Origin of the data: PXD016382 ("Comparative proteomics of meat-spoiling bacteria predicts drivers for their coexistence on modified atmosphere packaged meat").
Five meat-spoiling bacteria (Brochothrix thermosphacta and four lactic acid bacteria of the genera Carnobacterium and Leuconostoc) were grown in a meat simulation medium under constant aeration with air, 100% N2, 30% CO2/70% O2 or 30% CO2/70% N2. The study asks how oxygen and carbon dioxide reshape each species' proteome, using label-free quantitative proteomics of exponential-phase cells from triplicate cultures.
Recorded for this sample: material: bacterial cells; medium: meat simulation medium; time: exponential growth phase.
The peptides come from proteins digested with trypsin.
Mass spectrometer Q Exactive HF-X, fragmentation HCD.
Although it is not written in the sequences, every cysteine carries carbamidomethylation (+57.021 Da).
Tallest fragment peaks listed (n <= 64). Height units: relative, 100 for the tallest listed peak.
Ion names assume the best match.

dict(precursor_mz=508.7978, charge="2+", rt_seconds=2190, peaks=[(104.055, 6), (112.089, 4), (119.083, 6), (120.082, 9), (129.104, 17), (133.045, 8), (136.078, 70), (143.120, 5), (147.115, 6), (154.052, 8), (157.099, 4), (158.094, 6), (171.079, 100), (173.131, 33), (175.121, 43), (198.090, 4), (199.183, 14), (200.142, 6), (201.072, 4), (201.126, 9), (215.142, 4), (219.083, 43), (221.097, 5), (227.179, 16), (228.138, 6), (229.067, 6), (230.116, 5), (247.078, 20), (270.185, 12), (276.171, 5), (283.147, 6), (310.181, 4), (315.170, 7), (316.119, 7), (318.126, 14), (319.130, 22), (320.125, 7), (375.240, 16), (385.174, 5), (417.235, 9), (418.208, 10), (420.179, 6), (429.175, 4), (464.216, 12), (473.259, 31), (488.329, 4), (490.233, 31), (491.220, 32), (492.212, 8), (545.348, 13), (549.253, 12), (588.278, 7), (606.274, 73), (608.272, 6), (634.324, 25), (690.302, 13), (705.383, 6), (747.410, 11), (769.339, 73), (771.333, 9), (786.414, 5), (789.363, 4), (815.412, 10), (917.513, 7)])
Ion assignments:
147.115,y1 +K
634.324,y7
747.410,y8 +I
917.513,y10 +GL
157.099,b2 +VG
270.185,b3 +L
230.116,y5-NH3++
129.104,a2
Leading candidate: VGLIGTNGTGK
Reliability: 90%
Molecular formula: C43H77N13O15; Calculated mass: 1015.5662 Da; Error: +14.6 ppm; Bonds covered: 5 of 10; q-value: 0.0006; Stretches of unproven order: G5-G10